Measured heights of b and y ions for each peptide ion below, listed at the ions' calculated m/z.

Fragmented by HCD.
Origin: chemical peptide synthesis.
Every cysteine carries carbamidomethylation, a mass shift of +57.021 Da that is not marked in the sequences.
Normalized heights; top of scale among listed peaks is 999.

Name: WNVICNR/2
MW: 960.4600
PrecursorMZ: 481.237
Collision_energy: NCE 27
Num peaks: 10
175.119 40 y1
281.642 30 y4^2
289.162 80 y2
301.130 529 b2
331.176 30 y5^2
400.198 160 b3
449.193 639 y3
562.277 999 y4
661.345 999 y5
775.388 739 y6

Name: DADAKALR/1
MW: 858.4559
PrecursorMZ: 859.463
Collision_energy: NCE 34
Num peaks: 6
175.119 410 y1
187.071 30 b2
288.203 60 y2
572.267 60 b6
673.399 30 y6
744.436 999 y7

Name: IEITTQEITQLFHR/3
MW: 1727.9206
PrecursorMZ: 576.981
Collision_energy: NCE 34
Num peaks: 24
175.119 709 y1
243.134 999 b2
312.178 250 y2
356.218 50 b3
401.222 70 y6^2
457.266 30 b4
457.764 20 y7^2
459.246 360 y3
572.330 280 y4
586.315 120 y9^2
636.838 240 y10^2
686.372 40 b6
687.362 320 y11^2
700.389 250 y5
743.904 270 y12^2
777.912 70 b13^2
801.437 659 y6
808.426 60 y13^2
815.415 40 b7
914.521 290 y7
1043.563 350 y8
1171.622 140 y9
1272.670 120 y10
1373.717 40 y11

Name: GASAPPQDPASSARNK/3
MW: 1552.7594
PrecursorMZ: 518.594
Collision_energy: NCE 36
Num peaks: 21
129.066 110 b2
131.081 60 y2^2
147.113 10 y1
216.098 170 b3
261.156 10 y2
287.135 20 b4
331.683 20 y6^2
415.728 120 y8^2
473.241 30 y9^2
488.294 30 y4
537.270 50 y10^2
575.326 70 y5
585.797 410 y11^2
634.323 999 y12^2
662.358 140 y6
669.842 20 y13^2
733.395 60 y7
830.448 639 y8
945.475 150 y9
1073.533 50 y10
1170.586 100 y11